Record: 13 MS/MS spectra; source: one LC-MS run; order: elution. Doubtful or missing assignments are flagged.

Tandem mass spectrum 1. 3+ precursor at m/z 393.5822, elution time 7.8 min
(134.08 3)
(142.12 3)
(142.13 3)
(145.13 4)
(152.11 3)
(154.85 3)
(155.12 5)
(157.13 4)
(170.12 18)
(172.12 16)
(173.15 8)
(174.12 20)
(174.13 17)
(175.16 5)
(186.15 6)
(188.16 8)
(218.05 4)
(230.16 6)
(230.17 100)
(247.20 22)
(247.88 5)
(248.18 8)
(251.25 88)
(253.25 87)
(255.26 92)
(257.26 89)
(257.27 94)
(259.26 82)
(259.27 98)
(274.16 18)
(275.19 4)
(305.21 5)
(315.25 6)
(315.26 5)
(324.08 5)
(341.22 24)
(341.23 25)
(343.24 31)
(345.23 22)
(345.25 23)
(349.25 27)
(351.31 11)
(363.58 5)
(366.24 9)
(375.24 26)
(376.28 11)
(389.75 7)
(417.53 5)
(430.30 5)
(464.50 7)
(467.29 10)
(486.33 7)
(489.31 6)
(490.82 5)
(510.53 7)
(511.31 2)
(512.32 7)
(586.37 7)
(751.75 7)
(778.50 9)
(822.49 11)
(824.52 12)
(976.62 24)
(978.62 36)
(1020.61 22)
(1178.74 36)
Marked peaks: none
Sequence: no reliable match

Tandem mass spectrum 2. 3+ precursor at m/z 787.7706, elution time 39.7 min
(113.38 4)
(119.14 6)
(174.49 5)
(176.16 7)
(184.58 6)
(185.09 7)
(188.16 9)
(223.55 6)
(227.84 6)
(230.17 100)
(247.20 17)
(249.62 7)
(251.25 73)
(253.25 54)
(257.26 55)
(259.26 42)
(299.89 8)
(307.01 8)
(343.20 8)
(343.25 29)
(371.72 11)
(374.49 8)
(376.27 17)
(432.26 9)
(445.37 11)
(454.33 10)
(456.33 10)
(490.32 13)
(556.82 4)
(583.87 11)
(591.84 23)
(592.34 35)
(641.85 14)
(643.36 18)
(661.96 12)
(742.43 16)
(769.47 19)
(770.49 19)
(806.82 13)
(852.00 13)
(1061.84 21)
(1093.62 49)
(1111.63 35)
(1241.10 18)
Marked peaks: none
Sequence: not identified

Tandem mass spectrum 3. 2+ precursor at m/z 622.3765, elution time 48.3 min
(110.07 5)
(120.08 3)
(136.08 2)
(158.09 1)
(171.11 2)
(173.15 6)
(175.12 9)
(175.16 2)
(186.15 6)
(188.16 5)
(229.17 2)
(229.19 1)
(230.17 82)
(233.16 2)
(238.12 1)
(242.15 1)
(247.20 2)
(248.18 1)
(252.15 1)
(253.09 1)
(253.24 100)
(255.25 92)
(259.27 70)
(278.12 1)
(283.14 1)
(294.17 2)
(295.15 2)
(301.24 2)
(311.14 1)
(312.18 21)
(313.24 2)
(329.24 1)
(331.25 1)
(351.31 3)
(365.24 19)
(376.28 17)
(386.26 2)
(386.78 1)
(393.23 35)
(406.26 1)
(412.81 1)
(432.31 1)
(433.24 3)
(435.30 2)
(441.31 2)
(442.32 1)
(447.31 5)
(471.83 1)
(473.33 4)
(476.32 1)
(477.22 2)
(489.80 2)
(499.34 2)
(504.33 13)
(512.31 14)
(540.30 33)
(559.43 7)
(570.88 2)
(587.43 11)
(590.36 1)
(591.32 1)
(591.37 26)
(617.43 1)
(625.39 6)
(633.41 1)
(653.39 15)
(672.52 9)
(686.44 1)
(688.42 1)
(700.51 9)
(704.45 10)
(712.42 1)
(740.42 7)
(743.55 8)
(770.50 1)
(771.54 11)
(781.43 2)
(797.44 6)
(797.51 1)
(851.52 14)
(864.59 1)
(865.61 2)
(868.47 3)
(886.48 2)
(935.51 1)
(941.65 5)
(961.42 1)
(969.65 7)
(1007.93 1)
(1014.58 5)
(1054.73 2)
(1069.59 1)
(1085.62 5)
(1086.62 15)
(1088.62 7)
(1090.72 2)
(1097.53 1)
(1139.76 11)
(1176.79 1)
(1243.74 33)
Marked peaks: 120.08 imm F, 136.08 imm Y, 230.17 cleaved tag, 365.24 a1, 376.28 y1, 393.23 b1, 512.31 a2, 540.30 b2, 633.41 y4, 686.44 y5-H2O, 704.45 y5, 851.52 y6, 868.47 b6, 1243.74 precursor
Sequence: (+229.16)-YFAGSLK(+229.16)
Estimated confidence: 0.25

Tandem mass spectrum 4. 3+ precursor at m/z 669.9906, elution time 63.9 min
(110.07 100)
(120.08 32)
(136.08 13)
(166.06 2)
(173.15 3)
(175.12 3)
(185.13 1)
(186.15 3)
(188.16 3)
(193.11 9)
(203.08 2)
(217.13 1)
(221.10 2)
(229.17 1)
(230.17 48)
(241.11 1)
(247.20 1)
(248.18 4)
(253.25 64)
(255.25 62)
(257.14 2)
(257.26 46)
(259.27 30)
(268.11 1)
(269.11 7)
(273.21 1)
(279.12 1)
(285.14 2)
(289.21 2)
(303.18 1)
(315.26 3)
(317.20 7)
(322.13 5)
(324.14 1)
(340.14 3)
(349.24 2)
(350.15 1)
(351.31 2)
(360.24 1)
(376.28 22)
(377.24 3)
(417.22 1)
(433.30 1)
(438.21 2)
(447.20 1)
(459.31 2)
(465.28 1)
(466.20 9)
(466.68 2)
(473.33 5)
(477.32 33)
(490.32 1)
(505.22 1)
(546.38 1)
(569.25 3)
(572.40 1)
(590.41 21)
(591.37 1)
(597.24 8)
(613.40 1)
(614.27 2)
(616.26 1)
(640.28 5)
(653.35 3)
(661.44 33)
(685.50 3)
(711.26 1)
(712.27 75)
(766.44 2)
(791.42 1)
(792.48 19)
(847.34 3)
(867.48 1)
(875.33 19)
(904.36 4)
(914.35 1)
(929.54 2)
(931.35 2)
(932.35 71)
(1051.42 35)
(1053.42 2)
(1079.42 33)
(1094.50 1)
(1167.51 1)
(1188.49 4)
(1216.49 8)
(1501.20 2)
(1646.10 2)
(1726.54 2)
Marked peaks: 110.07 imm H, 120.08 imm F, 136.08 imm Y, 185.13 int AI, 203.08 int MA, 230.17 cleaved tag, 241.11 int HM-CO, 257.14 int FH-CO, 269.11 int HM, 285.14 int FH, 289.21 a1, 317.20 b1, 340.14 int HMA, 376.28 y1, 417.22 int MAIT, 438.21 a2, 459.31 y2-H2O, 465.28 y6++, 466.20 b2, 477.32 y2, 505.22 int YGFH, 569.25 a3, 572.40 y3-H2O, 590.41 y3, 597.24 b3, 661.44 y4, 712.27 b4, 792.48 y5, 847.34 a5, 875.33 b5, 904.36 a6, 914.35 b6-H2O, 929.54 y6, 932.35 b6, 1051.42 a7, 1079.42 b7, 1188.49 a8, 1216.49 b8
Sequence: [+229.1629]-SC[+45.9877]MDYGFHMAITK[+229.1629]
Estimated confidence: 0.90

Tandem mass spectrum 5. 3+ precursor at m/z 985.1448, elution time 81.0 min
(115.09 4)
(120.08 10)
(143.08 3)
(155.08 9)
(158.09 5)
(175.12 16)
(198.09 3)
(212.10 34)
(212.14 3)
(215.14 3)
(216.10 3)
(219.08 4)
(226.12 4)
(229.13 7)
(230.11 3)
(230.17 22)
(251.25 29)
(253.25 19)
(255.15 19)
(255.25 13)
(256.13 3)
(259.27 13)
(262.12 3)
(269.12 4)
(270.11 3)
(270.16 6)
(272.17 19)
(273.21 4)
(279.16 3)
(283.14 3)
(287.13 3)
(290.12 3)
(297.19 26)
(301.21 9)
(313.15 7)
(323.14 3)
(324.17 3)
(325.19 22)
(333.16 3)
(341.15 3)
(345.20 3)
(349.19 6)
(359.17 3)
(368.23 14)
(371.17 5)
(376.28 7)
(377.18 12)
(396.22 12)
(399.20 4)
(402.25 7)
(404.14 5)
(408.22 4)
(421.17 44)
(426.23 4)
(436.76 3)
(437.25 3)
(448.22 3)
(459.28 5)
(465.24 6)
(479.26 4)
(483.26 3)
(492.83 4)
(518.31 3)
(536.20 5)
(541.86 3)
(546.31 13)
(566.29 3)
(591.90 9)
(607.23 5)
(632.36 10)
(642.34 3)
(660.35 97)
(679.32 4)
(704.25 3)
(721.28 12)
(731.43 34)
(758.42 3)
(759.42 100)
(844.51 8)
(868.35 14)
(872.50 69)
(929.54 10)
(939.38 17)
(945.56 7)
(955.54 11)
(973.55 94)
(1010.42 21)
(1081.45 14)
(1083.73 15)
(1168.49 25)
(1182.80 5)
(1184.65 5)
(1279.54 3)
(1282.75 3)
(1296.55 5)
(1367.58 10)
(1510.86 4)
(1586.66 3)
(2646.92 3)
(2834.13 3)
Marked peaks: 115.09 int AA-CO, 120.08 imm F, 143.08 int AA, 155.08 int PG, 158.09 y1-NH3, 175.12 y1, 198.09 int QS-H2O, 212.10 int PGG, 215.14 int IT, 216.10 int QS, 219.08 int SM, 230.11 int SAA, 230.17 cleaved tag, 255.15 y2-NH3, 256.13 int TPG, 262.12 int FN, 269.12 int AQS-H2O, 272.17 y2, 273.21 a1, 287.13 int AQS, 290.12 int ASM, 301.21 b1, 313.15 int TPGG, 325.19 int PGGL, 333.16 int AFN, 396.22 int PGGLA, 402.25 b2, 404.14 y3-NH3, 421.17 y3, 459.28 b3, 483.26 int PGGLAS, 518.31 a4, 536.20 y4, 546.31 b4, 607.23 y5, 632.36 a5, 642.34 b5-H2O, 660.35 b5, 704.25 y6-NH3, 721.28 y6, 731.43 a6, 759.42 b6, 844.51 a7, 868.35 y7, 872.50 b7, 939.38 y8, 945.56 a8, 955.54 b8-H2O, 973.55 b8, 1010.42 y9, 1081.45 y10, 1168.49 y11, 1184.65 b11, 1296.55 y12, 1367.58 y13
Sequence: [+229.1629]-ATGSNVITPGGLASMAQSAAAFNADC[+45.9877]PR
Estimated confidence: 0.90
Organism: Pisum sativum

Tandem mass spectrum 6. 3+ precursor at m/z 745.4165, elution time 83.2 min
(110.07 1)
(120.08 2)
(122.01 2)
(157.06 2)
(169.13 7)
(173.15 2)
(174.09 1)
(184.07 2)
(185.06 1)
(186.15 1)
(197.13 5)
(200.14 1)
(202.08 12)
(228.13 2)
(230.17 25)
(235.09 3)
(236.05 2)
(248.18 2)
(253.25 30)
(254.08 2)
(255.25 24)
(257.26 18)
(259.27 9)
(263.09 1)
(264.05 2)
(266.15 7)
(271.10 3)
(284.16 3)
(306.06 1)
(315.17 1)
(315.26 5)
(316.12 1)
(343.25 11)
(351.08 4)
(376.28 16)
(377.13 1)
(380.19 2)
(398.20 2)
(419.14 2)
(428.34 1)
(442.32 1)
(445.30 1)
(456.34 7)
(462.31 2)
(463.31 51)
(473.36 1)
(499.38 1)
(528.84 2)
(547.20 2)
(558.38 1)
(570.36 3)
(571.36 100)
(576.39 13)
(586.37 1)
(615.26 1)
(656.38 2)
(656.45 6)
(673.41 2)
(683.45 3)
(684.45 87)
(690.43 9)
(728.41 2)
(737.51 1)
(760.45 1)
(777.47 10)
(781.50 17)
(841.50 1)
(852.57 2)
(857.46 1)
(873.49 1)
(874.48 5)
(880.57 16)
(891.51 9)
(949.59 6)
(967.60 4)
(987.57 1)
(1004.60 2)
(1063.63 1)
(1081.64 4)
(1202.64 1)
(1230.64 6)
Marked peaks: 169.13 int PV-CO, 174.09 int SN-CO, 184.07 int SN-H2O, 197.13 int PV, 200.14 int LN-CO, 202.08 int SN, 228.13 int LN, 230.17 cleaved tag, 235.09 int C[+45.9877]L-CO, 236.05 int NC[+45.9877]-CO, 263.09 int C[+45.9877]L, 264.05 int NC[+45.9877], 266.15 int PVS-H2O, 284.16 int PVS, 315.17 int LNS, 315.26 a1, 316.12 int NSN, 343.25 b1, 351.08 int SNC[+45.9877], 376.28 y1, 377.13 int NC[+45.9877]L, 398.20 int PVSN, 428.34 a2, 445.30 y2-H2O, 456.34 b2, 463.31 y2, 547.20 int PVSNC[+45.9877], 558.38 y3-H2O, 571.36 b3, 576.39 y3, 656.45 a4, 673.41 y4-NH3, 684.45 b4, 690.43 y4, 760.45 y5-NH3, 777.47 y5, 781.50 b5, 852.57 a6, 873.49 y6-H2O, 874.48 y6-NH3, 880.57 b6, 891.51 y6, 949.59 b7-H2O, 967.60 b7, 987.57 y7-NH3, 1004.60 y7, 1063.63 b8-H2O, 1081.64 b8, 1202.64 a9, 1230.64 b9
Sequence: [+229.1629]-LIDIPVSNC[+45.9877]LNSNISK[+229.1629]
Estimated confidence: 0.90

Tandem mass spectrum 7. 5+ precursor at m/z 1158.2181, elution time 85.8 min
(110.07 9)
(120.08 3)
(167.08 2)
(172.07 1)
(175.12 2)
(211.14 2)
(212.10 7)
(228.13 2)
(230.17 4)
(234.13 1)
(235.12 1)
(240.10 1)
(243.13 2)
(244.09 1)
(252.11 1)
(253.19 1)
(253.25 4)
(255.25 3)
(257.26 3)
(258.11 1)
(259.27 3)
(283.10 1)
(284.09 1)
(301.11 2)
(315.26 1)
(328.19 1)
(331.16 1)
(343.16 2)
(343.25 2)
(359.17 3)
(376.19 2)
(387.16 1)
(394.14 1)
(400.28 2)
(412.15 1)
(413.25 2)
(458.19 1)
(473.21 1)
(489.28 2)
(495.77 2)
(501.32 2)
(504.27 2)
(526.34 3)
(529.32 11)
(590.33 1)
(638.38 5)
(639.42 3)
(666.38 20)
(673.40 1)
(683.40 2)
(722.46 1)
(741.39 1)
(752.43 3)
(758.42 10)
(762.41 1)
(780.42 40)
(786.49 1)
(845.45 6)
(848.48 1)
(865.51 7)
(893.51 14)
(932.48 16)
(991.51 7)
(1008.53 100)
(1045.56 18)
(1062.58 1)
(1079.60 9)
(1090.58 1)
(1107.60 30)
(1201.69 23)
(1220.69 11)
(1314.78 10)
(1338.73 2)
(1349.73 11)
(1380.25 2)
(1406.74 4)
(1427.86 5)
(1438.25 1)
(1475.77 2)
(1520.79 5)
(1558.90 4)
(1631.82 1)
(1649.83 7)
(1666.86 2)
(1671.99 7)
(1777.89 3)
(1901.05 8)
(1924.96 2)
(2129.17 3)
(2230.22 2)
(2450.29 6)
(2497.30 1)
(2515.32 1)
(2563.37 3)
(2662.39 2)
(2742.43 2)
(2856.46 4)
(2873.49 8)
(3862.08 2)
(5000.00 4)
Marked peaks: none
Sequence: unidentified

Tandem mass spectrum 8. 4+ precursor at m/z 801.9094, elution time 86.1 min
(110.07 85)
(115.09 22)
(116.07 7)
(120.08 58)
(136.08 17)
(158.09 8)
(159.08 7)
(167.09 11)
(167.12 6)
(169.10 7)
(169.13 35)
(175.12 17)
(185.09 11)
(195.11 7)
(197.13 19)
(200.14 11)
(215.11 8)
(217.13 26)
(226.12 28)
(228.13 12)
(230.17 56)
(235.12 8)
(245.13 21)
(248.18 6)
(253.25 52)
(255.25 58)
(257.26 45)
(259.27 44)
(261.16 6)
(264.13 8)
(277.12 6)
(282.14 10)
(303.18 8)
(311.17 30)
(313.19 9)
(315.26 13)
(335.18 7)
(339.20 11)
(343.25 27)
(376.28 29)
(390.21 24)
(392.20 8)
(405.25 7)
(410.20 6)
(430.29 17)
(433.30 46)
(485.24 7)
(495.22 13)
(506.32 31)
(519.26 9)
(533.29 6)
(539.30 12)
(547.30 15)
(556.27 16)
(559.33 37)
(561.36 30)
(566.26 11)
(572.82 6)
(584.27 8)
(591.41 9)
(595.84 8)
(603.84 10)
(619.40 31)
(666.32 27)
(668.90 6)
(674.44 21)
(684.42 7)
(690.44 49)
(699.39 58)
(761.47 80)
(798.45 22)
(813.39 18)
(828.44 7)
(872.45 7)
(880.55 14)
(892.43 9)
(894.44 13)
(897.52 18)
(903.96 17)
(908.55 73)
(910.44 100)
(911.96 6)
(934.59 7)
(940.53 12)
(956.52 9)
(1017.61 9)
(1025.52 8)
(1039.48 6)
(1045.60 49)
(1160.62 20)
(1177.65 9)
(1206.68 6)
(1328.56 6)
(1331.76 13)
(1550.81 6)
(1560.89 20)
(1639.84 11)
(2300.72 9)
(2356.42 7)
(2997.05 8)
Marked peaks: none
Sequence: no reliable match

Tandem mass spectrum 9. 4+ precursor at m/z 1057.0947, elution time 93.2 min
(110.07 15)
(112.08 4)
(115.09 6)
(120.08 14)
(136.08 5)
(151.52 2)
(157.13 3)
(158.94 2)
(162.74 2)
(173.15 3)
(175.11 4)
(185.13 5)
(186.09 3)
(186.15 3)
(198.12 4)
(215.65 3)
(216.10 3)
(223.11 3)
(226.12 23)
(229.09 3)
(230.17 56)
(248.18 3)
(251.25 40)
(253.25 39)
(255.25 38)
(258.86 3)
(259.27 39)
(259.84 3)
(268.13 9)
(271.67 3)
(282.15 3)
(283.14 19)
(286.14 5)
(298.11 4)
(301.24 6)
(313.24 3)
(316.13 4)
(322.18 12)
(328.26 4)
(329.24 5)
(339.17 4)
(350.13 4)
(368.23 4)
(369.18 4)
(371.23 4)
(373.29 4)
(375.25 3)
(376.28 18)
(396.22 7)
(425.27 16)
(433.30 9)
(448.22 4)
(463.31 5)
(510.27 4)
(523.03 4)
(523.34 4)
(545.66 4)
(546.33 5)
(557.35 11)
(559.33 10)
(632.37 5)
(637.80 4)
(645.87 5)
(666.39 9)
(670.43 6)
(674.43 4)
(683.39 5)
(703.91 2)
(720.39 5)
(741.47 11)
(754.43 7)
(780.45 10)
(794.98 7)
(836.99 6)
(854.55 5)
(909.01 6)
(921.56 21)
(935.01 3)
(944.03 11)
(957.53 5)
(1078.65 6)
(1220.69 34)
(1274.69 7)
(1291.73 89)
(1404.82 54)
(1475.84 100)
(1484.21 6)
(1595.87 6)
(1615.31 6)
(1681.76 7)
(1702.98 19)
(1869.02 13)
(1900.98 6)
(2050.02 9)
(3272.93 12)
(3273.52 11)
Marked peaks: none
Sequence: no reliable match

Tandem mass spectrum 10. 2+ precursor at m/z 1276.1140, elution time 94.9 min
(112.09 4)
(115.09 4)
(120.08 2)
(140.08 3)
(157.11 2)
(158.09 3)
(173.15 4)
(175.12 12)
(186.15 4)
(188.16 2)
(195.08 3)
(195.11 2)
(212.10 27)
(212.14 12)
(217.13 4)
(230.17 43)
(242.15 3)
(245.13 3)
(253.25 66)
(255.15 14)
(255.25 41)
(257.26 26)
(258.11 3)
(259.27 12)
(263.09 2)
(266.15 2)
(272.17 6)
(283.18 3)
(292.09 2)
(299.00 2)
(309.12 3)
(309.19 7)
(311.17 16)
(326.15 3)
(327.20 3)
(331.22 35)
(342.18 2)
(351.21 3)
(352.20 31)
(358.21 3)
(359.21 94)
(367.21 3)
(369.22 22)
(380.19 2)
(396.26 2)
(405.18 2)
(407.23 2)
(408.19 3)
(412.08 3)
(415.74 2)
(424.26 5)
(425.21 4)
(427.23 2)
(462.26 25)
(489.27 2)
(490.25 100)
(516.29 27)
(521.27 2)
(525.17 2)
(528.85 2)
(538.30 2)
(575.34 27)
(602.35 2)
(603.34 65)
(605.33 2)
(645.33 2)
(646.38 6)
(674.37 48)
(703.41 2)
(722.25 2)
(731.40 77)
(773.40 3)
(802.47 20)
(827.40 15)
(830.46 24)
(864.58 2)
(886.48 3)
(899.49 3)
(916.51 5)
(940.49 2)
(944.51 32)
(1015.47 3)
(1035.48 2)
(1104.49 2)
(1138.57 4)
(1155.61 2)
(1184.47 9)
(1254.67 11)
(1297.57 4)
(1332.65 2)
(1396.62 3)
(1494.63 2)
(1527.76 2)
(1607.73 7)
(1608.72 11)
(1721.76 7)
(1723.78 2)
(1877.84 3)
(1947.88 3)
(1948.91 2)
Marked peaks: 112.09 imm R-NH3, 120.08 imm F, 157.11 y1-H2O, 158.09 y1-NH3, 175.12 y1, 195.11 int PP, 212.10 int NP, 230.17 cleaved tag, 242.15 int LQ, 245.13 int ML, 255.15 y2-NH3, 258.11 int QE, 263.09 int IC[+45.9877], 272.17 y2, 299.00 int C[+45.9877]C[+45.9877], 311.17 int VNP, 326.15 int NPN, 327.20 int NVI, 331.22 a1, 342.18 int AGVN, 351.21 y3-H2O, 352.20 y3-NH3, 359.21 b1, 369.22 y3, 405.18 int QEF, 412.08 int IC[+45.9877]C[+45.9877], 424.26 int PNVI, 425.21 int VNPN, 462.26 a2, 490.25 b2, 516.29 y4, 525.17 int IC[+45.9877]C[+45.9877]L, 575.34 a3, 603.34 b3, 645.33 y5, 646.38 a4, 674.37 b4, 722.25 int PNVIC[+45.9877]C[+45.9877], 731.40 b5, 773.40 y6, 802.47 a6, 830.46 b6, 886.48 y7, 916.51 a7, 944.51 b7, 1035.48 y8, 1138.57 b9-NH3, 1155.61 b9, 1184.47 y9, 1254.67 b10, 1297.57 y10, 1396.62 y11, 1607.73 y13, 1608.72 y13 isotope, 1721.76 y14, 1877.84 y16
Sequence: [+229.1629]-EMLAGVNPNVIC[+45.9877]C[+45.9877]LQEFPPR
Estimated confidence: 0.90

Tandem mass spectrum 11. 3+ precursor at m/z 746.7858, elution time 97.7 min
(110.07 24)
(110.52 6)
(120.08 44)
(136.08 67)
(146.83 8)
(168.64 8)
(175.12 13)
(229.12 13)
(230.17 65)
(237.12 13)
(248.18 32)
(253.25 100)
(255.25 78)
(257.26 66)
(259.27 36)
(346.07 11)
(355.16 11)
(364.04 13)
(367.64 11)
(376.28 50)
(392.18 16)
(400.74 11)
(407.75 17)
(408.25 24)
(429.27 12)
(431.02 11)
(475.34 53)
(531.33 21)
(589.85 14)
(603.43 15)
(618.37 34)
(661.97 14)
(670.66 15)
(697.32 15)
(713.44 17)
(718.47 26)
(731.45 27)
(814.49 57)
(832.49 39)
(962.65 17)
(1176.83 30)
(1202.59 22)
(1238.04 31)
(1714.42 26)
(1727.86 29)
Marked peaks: 136.08 imm Y, 230.17 cleaved tag, 376.28 y1, 392.18 int YLD, 475.34 y2, 531.33 b3, 618.37 b4, 713.44 b5-H2O, 718.47 y5, 731.45 b5, 814.49 b6-H2O, 832.49 b6
Sequence: (+229.16)-STISITYLDAILGSVVK(+229.16)
Estimated confidence: 0.90
Mass error: +3.0 ppm | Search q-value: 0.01 | Residues the ladder does not order: S1-I3, Y7-L12, G13-V15

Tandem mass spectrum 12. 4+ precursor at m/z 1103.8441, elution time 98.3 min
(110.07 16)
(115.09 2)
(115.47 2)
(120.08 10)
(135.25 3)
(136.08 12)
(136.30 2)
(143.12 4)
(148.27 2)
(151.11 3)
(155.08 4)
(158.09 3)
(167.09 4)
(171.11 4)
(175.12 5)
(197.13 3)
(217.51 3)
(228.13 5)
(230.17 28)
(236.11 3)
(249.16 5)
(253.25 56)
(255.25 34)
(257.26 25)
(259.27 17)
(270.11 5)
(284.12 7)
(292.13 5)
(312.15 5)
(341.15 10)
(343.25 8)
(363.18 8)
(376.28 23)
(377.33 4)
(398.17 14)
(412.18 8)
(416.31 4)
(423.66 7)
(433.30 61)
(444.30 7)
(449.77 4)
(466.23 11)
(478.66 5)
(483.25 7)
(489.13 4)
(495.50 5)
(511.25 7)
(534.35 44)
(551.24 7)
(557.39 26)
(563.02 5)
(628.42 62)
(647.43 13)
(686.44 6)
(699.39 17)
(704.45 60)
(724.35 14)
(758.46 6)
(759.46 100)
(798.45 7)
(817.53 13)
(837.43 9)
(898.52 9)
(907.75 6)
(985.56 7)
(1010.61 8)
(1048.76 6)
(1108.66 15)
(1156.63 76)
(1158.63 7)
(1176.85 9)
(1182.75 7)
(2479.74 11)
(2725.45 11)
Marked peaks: 110.07 imm H, 120.08 imm F, 136.08 imm Y, 143.12 int GI-CO, 155.08 int PG, 171.11 int GI, 228.13 int GIG, 230.17 cleaved tag, 284.12 int PGE, 292.13 int GAY, 312.15 int PDV, 341.15 int PEN, 376.28 y1, 398.17 int PENG, 412.18 int PGEGA, 416.31 a2, 433.30 y2, 444.30 b2, 511.25 int PENGI, 534.35 y3, 557.39 b3, 628.42 b4, 647.43 y4, 686.44 y5-H2O, 704.45 y5, 759.46 b5, 817.53 y6, 985.56 b7, 1108.66 y9, 1156.63 b9
Sequence: (+229.16)-TLLAMPENGIGLFPDVGFAHIAAQTPGEGAVGAYLGLTGK(+229.16)
Estimated confidence: 0.90
Mass error: -4.1 ppm | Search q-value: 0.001 | Organism: Pisum sativum | Residues the ladder does not order: T1-L2, P6-E7, N8-G9, I10-V31, G32-Y34

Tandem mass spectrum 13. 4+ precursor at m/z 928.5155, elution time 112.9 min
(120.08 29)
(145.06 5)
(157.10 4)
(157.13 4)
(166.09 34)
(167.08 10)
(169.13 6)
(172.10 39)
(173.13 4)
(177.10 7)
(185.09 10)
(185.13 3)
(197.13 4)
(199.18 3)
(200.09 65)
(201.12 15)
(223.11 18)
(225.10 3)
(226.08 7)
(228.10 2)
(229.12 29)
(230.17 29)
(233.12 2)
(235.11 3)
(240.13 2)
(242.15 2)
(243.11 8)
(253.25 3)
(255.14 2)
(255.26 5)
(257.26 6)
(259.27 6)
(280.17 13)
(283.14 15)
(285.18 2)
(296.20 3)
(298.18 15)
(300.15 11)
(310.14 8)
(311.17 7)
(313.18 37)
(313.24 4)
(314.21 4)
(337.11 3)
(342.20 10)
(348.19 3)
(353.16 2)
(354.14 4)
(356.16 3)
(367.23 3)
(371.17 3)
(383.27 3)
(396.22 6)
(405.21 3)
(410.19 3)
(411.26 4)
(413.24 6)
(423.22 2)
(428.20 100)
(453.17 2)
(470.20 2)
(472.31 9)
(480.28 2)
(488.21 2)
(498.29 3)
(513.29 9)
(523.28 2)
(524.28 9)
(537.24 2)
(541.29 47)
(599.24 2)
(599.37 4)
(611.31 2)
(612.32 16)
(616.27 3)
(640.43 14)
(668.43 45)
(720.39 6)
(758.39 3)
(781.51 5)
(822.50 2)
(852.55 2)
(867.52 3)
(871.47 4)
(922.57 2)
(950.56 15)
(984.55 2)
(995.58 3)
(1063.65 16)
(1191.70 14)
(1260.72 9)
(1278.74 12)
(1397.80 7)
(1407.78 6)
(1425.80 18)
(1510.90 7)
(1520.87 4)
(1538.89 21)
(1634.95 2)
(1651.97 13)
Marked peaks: none
Sequence: unknown

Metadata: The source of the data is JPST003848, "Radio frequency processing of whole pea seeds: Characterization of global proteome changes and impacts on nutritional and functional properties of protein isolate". The sample was taken from Lathyrus oleraceus subsp. oleraceus. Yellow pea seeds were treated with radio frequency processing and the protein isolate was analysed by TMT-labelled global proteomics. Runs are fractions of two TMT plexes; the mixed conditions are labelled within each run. Sample details: material: seed protein isolate. Proteins were cut into peptides with trypsin. Spectra from Q Exactive.